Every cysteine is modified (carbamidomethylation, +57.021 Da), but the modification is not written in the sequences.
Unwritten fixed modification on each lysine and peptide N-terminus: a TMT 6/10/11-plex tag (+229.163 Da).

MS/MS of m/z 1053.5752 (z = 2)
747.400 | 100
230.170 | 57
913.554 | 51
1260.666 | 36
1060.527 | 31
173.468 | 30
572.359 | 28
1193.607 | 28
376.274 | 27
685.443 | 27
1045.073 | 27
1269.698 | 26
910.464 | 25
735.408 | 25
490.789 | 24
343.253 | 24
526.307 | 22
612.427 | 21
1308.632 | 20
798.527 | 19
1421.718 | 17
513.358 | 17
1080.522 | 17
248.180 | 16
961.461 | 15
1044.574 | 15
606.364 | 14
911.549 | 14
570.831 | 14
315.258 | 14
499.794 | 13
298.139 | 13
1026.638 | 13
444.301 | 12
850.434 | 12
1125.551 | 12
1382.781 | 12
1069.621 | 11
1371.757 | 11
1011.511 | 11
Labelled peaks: 376.274 y1; 606.364 y3; 735.408 y4; 850.434 y5; 1080.522 y7; 1193.607 y8; 1308.632 y9; 1421.718 y10; 343.253 b1; 444.301 b2; 572.359 b3; 685.443 b4; 798.527 b5; 913.554 b6; 1026.638 b7; 1371.757 b10; 961.461 y6-H2O; 315.258 a1; 1044.574 prec-H2O 2+; 1045.073 prec-NH3 2+; 230.170 intact tag
Rank 1: LTQLLDLTEDETEK
Estimated confidence: 0.99
Also possible: none
Modified residues: only the fixed ones
Molecular formula: C86[13C]8H158N18[15N]2O33
Explained intensity: 51%
Backbone bonds with an ion: 11 of 13
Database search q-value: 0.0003
Protein match: 26S proteasome regulatory subunit rpn5-like protein (CTHT_0014020, G0S1L4)
Residues: 399-412
Species: Chaetomium thermophilum
Order taken from the database: T8-E9, T12-E13

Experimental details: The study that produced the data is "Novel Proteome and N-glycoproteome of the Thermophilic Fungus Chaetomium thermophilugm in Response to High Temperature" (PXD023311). Sample from Thermochaetoides thermophila. Sample conditions: strain: CGMCC 3.17990; material: mycelium; medium: CCM medium; time: 3 days growth; temperature: 30, 50 and 55 °C mixed in one TMT set; fraction: 7. Proteins were subjected to digestion with trypsin. Mass spectrometer: Q Exactive Plus. Fragmentation method: HCD.